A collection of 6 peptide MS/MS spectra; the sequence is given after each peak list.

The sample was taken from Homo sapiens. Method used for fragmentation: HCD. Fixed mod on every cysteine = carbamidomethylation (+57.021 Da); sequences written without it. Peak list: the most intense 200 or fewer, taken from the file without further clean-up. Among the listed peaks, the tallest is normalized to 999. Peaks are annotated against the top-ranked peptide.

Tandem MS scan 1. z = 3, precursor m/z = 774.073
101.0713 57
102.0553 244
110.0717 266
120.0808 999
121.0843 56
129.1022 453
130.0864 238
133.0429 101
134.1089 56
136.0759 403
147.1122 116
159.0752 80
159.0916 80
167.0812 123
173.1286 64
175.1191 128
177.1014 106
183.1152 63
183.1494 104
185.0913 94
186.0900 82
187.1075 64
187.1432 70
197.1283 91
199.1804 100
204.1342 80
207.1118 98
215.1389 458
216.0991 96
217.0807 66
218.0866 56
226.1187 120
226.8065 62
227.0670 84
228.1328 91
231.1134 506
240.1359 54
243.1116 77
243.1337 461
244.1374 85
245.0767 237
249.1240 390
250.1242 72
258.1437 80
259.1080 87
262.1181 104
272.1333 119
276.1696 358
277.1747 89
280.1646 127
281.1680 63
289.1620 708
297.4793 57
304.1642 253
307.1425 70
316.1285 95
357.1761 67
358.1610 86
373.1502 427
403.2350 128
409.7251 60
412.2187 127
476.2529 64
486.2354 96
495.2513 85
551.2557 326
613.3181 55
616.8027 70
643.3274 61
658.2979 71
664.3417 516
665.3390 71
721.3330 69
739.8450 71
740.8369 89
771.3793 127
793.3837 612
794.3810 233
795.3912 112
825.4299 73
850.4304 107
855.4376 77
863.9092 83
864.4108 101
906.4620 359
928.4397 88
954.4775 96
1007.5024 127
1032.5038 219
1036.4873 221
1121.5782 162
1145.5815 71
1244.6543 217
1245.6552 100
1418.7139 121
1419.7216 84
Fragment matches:
175.1191 y1+ +R
289.1620 y2+ +N
551.2557 y4+ +FD
664.3417 y5+ +L
793.3837 y6+ +E
906.4620 y7+ +L
1418.7139 y12+
243.1337 b2+ +IE
272.1333 y2-NH3+
495.2513 y8-H2O++
215.1389 a2+
228.1328 internal-VGA
357.1761 internal-EVGA
412.2187 internal-PSLN
102.0553 imm E
120.0808 imm F
121.0843 imm F M+1
244.1374 b2+ M+1
665.3390 y5+ M+1
794.3810 y6+ M+1
795.3912 y6+ M+2
1419.7216 y12+ M+1
Interpretation: IEVGAFNGLPSLNTLELFDNR isolated at M+1
Confidence in the match: 90%
Monoisotopic mass: 2318.1907 Da
Intensity explained: 39%
Bonds covered: 8 of 20
Protein match: Leucine-rich repeat-containing protein 4B (LRRC4B, Q9NT99)

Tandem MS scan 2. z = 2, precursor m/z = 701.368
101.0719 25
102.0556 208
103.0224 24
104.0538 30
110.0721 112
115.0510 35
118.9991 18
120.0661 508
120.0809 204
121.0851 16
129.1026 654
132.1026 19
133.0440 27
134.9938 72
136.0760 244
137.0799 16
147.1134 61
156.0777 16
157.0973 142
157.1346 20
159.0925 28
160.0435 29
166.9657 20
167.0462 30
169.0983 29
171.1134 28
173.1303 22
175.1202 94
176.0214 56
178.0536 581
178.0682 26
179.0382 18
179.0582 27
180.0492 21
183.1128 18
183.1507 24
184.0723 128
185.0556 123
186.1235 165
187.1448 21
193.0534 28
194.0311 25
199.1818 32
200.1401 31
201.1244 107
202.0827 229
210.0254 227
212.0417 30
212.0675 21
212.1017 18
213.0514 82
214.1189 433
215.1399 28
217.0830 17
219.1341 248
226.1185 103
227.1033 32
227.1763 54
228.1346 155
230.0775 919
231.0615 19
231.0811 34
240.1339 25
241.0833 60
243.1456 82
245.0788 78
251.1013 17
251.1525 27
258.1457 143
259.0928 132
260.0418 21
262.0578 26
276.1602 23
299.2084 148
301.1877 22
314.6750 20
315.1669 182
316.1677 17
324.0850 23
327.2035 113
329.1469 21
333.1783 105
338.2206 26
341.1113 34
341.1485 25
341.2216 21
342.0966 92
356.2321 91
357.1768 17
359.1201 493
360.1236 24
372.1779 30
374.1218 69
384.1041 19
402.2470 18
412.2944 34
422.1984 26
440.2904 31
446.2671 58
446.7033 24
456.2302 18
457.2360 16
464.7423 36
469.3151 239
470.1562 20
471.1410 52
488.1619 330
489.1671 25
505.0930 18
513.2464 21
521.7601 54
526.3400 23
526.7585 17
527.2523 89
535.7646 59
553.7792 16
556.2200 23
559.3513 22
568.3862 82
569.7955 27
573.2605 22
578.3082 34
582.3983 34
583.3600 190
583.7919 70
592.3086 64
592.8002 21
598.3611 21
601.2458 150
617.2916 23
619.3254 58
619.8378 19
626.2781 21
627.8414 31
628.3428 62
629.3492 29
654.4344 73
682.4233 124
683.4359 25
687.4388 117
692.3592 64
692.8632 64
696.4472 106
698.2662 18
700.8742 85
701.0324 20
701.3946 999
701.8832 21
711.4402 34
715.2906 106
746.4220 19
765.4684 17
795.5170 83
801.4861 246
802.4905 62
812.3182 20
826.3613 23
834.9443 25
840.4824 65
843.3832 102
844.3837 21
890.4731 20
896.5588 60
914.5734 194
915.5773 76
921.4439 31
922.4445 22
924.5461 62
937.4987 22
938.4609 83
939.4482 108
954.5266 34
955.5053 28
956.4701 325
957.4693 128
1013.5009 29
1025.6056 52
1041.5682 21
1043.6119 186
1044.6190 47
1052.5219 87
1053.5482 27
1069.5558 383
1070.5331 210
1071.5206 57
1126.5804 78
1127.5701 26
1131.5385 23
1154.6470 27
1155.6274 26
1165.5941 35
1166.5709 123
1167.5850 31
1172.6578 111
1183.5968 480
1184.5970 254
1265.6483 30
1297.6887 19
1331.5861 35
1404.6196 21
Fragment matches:
120.0661 y1+ +T
219.1341 y2+ +V
276.1602 y3+ +G
333.1783 y4+ +G
446.2671 y5+ +L
559.3513 y6+ +L
687.4388 y7+ +K
801.4861 y8+ +N
914.5734 y9+ +L
1043.6119 y10+ +E
1172.6578 y11+ +E
230.0775 b2+ +ND
359.1201 b3+ +E
488.1619 b4+ +E
601.2458 b5+ +L
715.2906 b6+ +N
843.3832 b7+ +K
422.1984 b7++
956.4701 b8+ +L
1069.5558 b9+ +L
1126.5804 b10+ +G
1183.5968 b11+ +G
592.3086 b11++
102.0556 y1-H2O+
201.1244 y2-H2O+
258.1457 y3-H2O+
315.1669 y4-H2O+
896.5588 y9-H2O+
1025.6056 y10-H2O+
1154.6470 y11-H2O+
1155.6274 y11-NH3+
212.0675 b2-H2O+
213.0514 b2-NH3+
341.1113 b3-H2O+
342.0966 b3-NH3+
470.1562 b4-H2O+
471.1410 b4-NH3+
698.2662 b6-NH3+
826.3613 b7-NH3+
938.4609 b8-H2O+
939.4482 b8-NH3+
1052.5219 b9-NH3+
1165.5941 b11-H2O+
1166.5709 b11-NH3+
583.7919 b11-NH3++
1265.6483 b12-NH3+
202.0827 a2+
692.3592 prec-H2O++
692.8632 prec-NH3++
115.0510 internal-GG
129.1026 internal-GV-CO
157.0973 internal-GV
171.1134 internal-LG
199.1818 internal-LL-CO
200.1401 internal-LN-CO
214.1189 internal-GGV
217.0830 internal-DE-CO
227.1763 internal-LL
228.1346 internal-LN
241.0833 internal-EE-H2O
243.1456 internal-NK
245.0788 internal-DE
259.0928 internal-EE
327.2035 internal-LGGV
341.2216 internal-LLGG
356.2321 internal-LNK
357.1768 internal-ELN
372.1779 internal-EEL
374.1218 internal-DEE
412.2944 internal-KLLG
469.3151 internal-LNKL
231.0811 b2+ M+1
316.1677 y4-H2O+ M+1
360.1236 b3+ M+1
489.1671 b4+ M+1
802.4905 y8+ M+1
844.3837 b7+ M+1
915.5773 y9+ M+1
957.4693 b8+ M+1
1044.6190 y10+ M+1
1184.5970 b11+ M+1
Interpretation: NDEELNKLLGGVT
Confidence in the match: 99%
Monoisotopic mass: 1400.7147 Da
Intensity explained: 61%
Bonds covered: 11 of 12

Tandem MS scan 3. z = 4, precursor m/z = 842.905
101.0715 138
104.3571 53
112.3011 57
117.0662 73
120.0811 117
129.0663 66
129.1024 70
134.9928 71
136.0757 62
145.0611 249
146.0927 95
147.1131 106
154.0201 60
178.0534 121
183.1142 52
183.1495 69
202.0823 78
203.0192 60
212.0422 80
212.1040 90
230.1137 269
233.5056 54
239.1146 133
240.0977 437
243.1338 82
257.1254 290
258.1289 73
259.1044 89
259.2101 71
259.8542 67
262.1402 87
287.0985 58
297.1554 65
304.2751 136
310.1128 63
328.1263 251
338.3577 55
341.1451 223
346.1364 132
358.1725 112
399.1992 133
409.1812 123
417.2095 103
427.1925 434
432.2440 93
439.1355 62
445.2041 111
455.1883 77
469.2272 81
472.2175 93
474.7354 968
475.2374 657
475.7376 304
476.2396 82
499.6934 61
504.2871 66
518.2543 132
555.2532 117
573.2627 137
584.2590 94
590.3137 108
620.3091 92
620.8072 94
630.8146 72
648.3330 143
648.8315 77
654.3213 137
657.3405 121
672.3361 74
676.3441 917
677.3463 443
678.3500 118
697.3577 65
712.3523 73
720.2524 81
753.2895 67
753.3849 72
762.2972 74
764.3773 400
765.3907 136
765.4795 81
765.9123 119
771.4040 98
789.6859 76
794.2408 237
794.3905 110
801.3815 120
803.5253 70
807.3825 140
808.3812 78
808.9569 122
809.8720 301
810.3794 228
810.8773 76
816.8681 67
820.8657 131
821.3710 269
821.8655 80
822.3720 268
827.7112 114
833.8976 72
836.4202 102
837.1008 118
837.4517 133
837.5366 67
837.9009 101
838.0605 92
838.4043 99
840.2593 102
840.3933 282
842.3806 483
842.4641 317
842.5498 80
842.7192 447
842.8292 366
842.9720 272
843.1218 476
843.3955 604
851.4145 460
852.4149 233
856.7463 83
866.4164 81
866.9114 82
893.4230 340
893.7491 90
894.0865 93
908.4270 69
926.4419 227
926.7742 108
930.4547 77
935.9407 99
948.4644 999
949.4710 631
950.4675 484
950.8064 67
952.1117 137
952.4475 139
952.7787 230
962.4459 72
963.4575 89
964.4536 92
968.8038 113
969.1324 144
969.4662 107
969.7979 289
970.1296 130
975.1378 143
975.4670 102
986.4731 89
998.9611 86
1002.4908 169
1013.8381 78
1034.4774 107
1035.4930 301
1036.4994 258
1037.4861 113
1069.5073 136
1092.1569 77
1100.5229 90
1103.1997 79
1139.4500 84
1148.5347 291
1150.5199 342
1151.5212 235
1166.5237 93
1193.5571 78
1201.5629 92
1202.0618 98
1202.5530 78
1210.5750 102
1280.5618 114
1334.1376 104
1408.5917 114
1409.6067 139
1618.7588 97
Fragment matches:
147.1131 y1+ +K
262.1402 y2+ +D
432.2440 y4+ +GL
590.3137 y6+ +SA
764.3773 y8+ +SS
851.4145 y9+ +S
948.4644 y10+ +P
474.7354 y10++
1035.4930 y11+ +S
518.2543 y11++
1150.5199 y12+ +D
1408.5917 y14+ +EE
1618.7588 y16+ +PL
809.8720 y16++
697.3577 b21+++
129.1024 y1-H2O+
417.2095 y9-H2O++
930.4547 y10-H2O+
202.0823 internal-SGG
259.1044 internal-SGGG
469.2272 internal-EPLE
584.2590 internal-PLEED
101.0715 imm Q
475.2374 y10++ M+1
475.7376 y10++ M+2
476.2396 y10++ M+3
810.3794 y16++ M+1
810.8773 y16++ M+2
852.4149 y9+ M+1
949.4710 y10+ M+1
950.4675 y10+ M+2
1036.4994 y11+ M+1
1151.5212 y12+ M+1
1409.6067 y14+ M+1
Interpretation: [Gln->pyro-Glu]-QPMRSGGGSVGAVVVKQEPLEEDSPSSSSAGLDK
Confidence in the match: 90%
Monoisotopic mass: 3367.6202 Da
Intensity explained: 30%
Bonds covered: 12 of 33
Protein match: Fos-related antigen 2 (FOSL2, P15408)

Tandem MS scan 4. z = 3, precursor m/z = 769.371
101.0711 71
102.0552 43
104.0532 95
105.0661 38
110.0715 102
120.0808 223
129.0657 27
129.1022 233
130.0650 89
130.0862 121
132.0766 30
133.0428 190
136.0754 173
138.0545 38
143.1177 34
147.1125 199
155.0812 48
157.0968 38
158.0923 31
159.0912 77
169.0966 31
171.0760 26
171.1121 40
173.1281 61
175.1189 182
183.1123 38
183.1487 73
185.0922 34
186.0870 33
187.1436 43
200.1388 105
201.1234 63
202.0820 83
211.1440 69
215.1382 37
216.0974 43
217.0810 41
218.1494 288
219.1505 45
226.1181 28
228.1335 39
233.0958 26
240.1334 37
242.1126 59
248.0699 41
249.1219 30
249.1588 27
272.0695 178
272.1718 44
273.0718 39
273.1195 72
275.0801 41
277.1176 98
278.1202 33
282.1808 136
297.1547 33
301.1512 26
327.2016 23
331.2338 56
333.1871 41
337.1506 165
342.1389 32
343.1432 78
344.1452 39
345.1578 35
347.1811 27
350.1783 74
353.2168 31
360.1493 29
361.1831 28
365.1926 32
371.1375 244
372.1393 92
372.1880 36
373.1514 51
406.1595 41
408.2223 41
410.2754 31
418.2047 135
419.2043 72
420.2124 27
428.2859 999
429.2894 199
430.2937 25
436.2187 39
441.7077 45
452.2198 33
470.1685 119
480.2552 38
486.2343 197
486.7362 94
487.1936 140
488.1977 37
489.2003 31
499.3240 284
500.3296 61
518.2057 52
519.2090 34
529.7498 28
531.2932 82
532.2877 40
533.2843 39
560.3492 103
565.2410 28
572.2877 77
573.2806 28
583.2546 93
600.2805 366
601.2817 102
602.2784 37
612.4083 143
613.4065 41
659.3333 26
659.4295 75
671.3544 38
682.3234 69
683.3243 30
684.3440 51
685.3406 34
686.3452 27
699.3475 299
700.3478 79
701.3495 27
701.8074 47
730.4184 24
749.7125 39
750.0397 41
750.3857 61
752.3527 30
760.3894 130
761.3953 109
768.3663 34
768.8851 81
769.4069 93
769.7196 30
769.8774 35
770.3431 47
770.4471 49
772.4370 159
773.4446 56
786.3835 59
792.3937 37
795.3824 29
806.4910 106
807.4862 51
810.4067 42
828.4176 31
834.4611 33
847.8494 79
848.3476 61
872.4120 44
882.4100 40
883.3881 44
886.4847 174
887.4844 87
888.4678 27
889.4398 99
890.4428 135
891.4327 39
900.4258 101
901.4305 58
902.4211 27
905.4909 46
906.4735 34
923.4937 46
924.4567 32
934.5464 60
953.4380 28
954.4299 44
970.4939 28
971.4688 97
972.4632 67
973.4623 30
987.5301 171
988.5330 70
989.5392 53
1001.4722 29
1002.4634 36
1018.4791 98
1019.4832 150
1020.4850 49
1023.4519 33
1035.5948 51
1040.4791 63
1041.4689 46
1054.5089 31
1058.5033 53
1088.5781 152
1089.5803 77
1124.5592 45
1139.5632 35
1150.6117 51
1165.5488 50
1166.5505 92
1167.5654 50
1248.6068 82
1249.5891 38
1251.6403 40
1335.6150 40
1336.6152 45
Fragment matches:
147.1125 y1+ +K
218.1494 y2+ +A
331.2338 y3+ +L
428.2859 y4+ +P
499.3240 y5+ +A
612.4083 y6+ +L
772.4370 y7+ +C
886.4847 y8+ +N
987.5301 y9+ +T
1088.5781 y10+ +T
1248.6068 y11+ +C
155.0812 b2+ +PG
242.1126 b3+ +S
373.1514 b4+ +M
487.1936 b5+ +N
600.2805 b6+ +I
699.3475 b7+ +V
786.3835 b8+ +S
900.4258 b9+ +N
971.4688 b10+ +A
1058.5033 b11+ +S
129.1022 y1-H2O+
130.0862 y1-NH3+
200.1388 y2-H2O+
201.1234 y2-NH3+
410.2754 y4-H2O+
970.4939 y9-NH3+
752.3527 y14-NH3++
795.3824 y15-H2O++
470.1685 b5-NH3+
583.2546 b6-NH3+
682.3234 b7-NH3+
882.4100 b9-H2O+
883.3881 b9-NH3+
954.4299 b10-NH3+
1040.4791 b11-H2O+
1041.4689 b11-NH3+
345.1578 a4+
572.2877 a6+
671.3544 a7+
158.0923 internal-NA-CO
169.0966 internal-AP
183.1487 internal-PL-CO
186.0870 internal-NA
202.0820 internal-SN
211.1440 internal-PL
216.0974 internal-TN
228.1335 internal-NI
248.0699 internal-SC
273.1195 internal-SNA
275.0801 internal-NC
282.1808 internal-LAP
301.1512 internal-VSN
327.2016 internal-NIV
353.2168 internal-APLA
360.1493 internal-SNAS
372.1880 internal-VSNA
104.0532 imm M
133.0428 imm C(cam)
219.1505 y2+ M+1
429.2894 y4+ M+1
430.2937 y4+ M+2
488.1977 b5+ M+1
500.3296 y5+ M+1
601.2817 b6+ M+1
613.4065 y6+ M+1
683.3243 b7-NH3+ M+1
700.3478 b7+ M+1
701.3495 b7+ M+2
773.4446 y7+ M+1
887.4844 y8+ M+1
901.4305 b9+ M+1
988.5330 y9+ M+1
989.5392 y9+ M+2
1089.5803 y10+ M+1
Interpretation: PGSMNIVSNASCTTNCLAPLAK
Confidence in the match: 99%
Monoisotopic mass: 2305.0865 Da
Intensity explained: 50%
Bonds covered: 20 of 21
Protein match: Glyceraldehyde-3-phosphate dehydrogenase, testis-specific (GAPDHS, O14556)

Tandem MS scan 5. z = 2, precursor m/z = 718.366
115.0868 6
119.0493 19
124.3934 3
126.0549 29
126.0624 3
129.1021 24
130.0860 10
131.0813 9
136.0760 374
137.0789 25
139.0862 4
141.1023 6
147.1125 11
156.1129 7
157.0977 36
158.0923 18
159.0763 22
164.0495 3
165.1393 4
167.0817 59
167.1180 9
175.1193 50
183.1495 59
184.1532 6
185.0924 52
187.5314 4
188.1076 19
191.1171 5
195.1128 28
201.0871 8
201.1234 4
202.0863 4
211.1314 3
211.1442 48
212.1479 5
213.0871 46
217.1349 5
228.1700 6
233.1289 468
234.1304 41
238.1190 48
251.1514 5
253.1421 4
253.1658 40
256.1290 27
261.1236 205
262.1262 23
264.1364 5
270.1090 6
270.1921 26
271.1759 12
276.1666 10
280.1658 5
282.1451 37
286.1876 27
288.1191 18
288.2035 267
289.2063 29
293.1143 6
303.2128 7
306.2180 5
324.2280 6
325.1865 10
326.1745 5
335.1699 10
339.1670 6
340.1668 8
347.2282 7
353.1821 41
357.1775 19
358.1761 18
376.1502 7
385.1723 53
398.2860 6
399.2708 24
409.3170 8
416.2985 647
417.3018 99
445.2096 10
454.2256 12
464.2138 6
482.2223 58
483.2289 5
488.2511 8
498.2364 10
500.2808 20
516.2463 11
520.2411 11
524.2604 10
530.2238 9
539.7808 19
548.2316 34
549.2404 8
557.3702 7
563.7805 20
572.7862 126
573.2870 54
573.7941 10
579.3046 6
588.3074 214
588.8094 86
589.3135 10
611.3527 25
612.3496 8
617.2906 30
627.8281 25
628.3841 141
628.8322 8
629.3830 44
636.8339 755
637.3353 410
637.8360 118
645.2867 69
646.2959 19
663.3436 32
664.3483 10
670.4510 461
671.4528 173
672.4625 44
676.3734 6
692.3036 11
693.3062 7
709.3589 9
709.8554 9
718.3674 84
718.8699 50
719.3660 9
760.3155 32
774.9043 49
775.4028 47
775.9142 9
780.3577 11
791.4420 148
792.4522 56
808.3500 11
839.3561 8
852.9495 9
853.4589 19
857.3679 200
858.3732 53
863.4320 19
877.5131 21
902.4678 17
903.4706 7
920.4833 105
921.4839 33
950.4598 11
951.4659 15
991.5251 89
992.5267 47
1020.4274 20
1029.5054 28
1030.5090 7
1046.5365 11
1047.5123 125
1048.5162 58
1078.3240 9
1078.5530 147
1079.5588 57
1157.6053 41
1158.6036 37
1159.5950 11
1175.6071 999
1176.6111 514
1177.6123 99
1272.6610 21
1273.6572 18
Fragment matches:
147.1125 y1+ +K
303.2128 y2+ +R
416.2985 y3+ +L
628.3841 y5+ +PD
791.4420 y6+ +Y
920.4833 y7+ +E
991.5251 y8+ +A
1078.5530 y9+ +S
539.7808 y9++
1175.6071 y10+ +P
588.3074 y10++
1272.6610 y11+ +P
636.8339 y11++
261.1236 b2+ +YP
358.1761 b3+ +P
445.2096 b4+ +S
516.2463 b5+ +A
645.2867 b6+ +E
808.3500 b7+ +Y
1020.4274 b9+ +PD
129.1021 y1-H2O+
130.0860 y1-NH3+
286.1876 y2-NH3+
398.2860 y3-H2O+
399.2708 y3-NH3+
611.3527 y5-NH3+
902.4678 y7-H2O+
1157.6053 y10-H2O+
579.3046 y10-H2O++
627.8281 y11-H2O++
340.1668 b3-H2O+
498.2364 b5-H2O+
233.1289 a2+
488.2511 a5+
617.2906 a6+
780.3577 a7+
709.3589 prec-H2O++
718.3674 prec++
131.0813 internal-SA-CO
157.0977 internal-PS-CO
159.0763 internal-SA
167.0817 internal-PS-H2O
167.1180 internal-PP-CO
185.0924 internal-PS
195.1128 internal-PP
201.0871 internal-AE
213.0871 internal-PD
238.1190 internal-PSA-H2O
256.1290 internal-PSA
264.1364 internal-PPS-H2O
270.1090 internal-SAE-H2O
270.1921 internal-LR
282.1451 internal-PPS
288.1191 internal-SAE
293.1143 internal-EY
353.1821 internal-PPSA
376.1502 internal-YPD
385.1723 internal-PSAE
482.2223 internal-PPSAE
548.2316 internal-PSAEY
136.0760 imm Y
137.0789 imm Y M+1
234.1304 a2+ M+1
262.1262 b2+ M+1
417.3018 y3+ M+1
483.2289 internal-PPSAE M+1
588.8094 y10++ M+1
589.3135 y10++ M+2
629.3830 y5+ M+1
637.3353 y11++ M+1
637.8360 y11++ M+2
646.2959 b6+ M+1
709.8554 prec-H2O++ M+1
718.8699 prec++ M+1
719.3660 prec++ M+2
792.4522 y6+ M+1
903.4706 y7-H2O+ M+1
921.4839 y7+ M+1
992.5267 y8+ M+1
1079.5588 y9+ M+1
1158.6036 y10-H2O+ M+1
1176.6111 y10+ M+1
1177.6123 y10+ M+2
1273.6572 y11+ M+1
Interpretation: YPPSAEYPDLRK
Confidence in the match: 99%
Monoisotopic mass: 1434.7143 Da
Intensity explained: 74%
Bonds covered: 10 of 11
Protein match: Creatine kinase U-type, mitochondrial (CKMT1A, P12532)

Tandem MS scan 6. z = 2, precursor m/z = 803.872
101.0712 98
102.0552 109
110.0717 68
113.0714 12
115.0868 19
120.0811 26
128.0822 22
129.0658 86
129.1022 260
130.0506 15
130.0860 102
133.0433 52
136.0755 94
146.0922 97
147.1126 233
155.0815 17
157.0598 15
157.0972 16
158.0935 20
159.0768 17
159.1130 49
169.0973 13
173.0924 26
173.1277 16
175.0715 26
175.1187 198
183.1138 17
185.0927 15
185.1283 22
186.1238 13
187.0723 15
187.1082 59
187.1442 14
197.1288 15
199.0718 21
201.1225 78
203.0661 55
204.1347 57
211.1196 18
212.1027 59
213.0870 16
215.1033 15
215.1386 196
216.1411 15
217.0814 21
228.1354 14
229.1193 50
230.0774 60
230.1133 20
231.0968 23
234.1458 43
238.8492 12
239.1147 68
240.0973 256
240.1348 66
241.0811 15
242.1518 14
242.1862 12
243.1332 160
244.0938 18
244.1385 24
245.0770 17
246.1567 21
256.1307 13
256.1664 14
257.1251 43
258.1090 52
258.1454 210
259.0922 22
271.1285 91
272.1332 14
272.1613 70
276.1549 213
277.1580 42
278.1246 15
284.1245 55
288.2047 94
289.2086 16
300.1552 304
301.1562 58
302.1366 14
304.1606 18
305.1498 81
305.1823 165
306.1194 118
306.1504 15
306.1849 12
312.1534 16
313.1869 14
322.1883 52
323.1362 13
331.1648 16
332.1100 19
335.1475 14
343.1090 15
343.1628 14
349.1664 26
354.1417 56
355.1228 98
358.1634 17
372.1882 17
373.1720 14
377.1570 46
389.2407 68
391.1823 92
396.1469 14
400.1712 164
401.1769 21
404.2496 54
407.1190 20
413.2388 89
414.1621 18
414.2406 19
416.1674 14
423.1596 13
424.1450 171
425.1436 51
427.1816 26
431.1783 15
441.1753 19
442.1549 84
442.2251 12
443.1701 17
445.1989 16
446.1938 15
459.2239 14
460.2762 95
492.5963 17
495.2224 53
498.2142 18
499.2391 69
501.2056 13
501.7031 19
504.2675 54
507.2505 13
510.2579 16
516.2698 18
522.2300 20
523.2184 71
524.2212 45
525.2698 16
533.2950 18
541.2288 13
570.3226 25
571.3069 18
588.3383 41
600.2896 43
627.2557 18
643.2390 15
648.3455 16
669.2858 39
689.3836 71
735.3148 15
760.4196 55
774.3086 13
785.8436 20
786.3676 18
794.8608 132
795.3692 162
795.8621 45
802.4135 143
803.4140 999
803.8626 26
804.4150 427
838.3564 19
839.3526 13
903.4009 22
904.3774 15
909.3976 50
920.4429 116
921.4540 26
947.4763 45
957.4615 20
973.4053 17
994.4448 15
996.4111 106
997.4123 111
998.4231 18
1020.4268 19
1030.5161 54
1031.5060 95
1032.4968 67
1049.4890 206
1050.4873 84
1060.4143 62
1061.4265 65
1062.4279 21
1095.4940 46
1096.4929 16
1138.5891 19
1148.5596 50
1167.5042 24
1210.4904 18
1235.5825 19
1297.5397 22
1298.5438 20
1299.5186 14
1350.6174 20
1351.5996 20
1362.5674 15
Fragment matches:
147.1126 y1+ +K
276.1549 y2+ +E
389.2407 y3+ +L
460.2762 y4+ +A
588.3383 y5+ +Q
689.3836 y6+ +T
760.4196 y7+ +A
920.4429 y8+ +C
1049.4890 y9+ +E
1148.5596 y10+ +V
1235.5825 y11+ +S
1350.6174 y12+ +D
257.1251 b2+ +QQ
129.1022 y1-H2O+
130.0860 y1-NH3+
258.1454 y2-H2O+
570.3226 y5-H2O+
571.3069 y5-NH3+
239.1147 b2-H2O+
240.0973 b2-NH3+
354.1417 b3-H2O+
355.1228 b3-NH3+
441.1753 b4-H2O+
442.1549 b4-NH3+
541.2288 b5-NH3+
669.2858 b6-H2O+
101.0712 a1+
794.8608 prec-H2O++
284.1245 internal-DSV-H2O
302.1366 internal-DSV
313.1869 internal-QAL
372.1882 internal-ATQA
431.1783 internal-DSVE
102.0552 imm E
133.0433 imm C(cam)
277.1580 y2+ M+1
795.3692 prec-H2O++ M+1
921.4540 y8+ M+1
1050.4873 y9+ M+1
Interpretation: QQDSVECATQALEK
Confidence in the match: 99%
Monoisotopic mass: 1605.7305 Da
Intensity explained: 30%
Bonds covered: 12 of 13
Protein match: Dynein light chain 1, cytoplasmic (DYNLL1, P63167)